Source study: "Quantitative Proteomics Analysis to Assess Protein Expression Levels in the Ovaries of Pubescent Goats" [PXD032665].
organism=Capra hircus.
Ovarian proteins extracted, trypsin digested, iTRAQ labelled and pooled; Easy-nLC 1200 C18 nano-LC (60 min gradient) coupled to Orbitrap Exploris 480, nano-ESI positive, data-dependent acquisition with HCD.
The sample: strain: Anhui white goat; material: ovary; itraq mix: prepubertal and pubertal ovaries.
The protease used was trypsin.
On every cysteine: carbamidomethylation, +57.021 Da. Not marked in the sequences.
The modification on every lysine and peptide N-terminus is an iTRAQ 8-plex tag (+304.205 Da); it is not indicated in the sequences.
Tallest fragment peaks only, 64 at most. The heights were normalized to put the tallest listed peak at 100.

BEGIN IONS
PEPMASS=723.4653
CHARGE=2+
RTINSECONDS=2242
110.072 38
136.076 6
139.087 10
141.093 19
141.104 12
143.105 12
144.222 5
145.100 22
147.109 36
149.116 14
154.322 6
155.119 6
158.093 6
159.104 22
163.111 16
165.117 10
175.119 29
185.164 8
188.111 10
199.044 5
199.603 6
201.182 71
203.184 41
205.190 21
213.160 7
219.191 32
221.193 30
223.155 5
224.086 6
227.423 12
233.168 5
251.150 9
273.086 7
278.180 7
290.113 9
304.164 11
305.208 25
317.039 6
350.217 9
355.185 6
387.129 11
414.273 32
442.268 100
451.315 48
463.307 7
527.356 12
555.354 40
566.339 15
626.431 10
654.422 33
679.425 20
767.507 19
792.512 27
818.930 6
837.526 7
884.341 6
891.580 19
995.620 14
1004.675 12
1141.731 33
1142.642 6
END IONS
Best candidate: HLVLLDK
Match probability: 99%
Other contenders: -
Formula: C53[13C]14H116N16[15N]2O16 | Mass error: -4.6 ppm | Share of listed intensity explained: 42% | Cleavages seen: 6 of 6 | Stretches of unproven order: none
Matched peaks: H immonium 110.07, internal-LV-CO 185.16, internal-LV 213.16, a1+ 414.27, b1+ 442.27, y1+ 451.32, a2+ 527.36, b2+ 555.35, y2+ 566.34, a3+ 626.43, b3+ 654.42, y3+ 679.43, b4+ 767.51, y4+ 792.51, y5+ 891.58, b6+ 995.62, y6+ 1004.68